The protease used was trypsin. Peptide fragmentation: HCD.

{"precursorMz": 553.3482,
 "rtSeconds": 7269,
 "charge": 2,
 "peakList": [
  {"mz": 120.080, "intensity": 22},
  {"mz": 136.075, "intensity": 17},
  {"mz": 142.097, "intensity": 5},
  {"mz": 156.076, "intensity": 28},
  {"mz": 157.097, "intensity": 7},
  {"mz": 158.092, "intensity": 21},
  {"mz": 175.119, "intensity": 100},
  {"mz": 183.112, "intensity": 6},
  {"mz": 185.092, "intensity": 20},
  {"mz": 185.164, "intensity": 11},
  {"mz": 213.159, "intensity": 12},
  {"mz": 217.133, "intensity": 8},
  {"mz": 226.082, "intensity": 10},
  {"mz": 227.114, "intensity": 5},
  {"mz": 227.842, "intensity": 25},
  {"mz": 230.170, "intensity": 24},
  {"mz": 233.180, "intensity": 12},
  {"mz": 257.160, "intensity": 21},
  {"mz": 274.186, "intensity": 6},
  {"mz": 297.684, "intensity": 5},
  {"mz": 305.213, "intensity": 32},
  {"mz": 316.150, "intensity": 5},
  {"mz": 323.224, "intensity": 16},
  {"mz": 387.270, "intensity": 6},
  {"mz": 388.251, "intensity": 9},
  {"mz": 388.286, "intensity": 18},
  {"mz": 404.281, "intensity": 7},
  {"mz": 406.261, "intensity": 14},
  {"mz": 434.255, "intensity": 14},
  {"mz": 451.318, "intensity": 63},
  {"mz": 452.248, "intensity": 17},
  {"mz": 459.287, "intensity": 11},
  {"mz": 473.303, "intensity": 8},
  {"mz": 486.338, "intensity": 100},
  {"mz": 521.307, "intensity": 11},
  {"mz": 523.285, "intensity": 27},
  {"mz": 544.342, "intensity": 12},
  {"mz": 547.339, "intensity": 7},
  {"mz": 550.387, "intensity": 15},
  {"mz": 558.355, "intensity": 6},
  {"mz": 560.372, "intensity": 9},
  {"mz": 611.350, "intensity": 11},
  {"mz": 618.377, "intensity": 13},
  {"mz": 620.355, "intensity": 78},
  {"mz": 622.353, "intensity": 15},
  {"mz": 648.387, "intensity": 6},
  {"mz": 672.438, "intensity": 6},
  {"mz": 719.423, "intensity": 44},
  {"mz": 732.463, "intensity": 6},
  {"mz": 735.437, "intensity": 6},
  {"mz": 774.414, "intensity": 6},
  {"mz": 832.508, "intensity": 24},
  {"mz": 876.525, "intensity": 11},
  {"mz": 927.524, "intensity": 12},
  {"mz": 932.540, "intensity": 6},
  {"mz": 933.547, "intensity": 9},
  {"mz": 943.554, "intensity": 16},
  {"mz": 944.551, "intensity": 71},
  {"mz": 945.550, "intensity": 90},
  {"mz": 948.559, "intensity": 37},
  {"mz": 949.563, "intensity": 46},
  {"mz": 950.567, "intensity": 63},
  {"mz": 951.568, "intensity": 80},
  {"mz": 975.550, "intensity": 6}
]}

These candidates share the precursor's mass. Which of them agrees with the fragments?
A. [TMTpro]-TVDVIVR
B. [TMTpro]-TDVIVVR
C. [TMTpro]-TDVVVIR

Choice A ([TMTpro]-TVDVIVR).

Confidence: secure
Matched peaks:
175.119 → y1
274.186 → y2
387.270 → y3
486.338 → y4
406.261 → b1
620.355 → b3
719.423 → b4
832.508 → b5
158.092 → y1-17
257.160 → y2-17
544.342 → p-18(2+)
305.213 → tag ion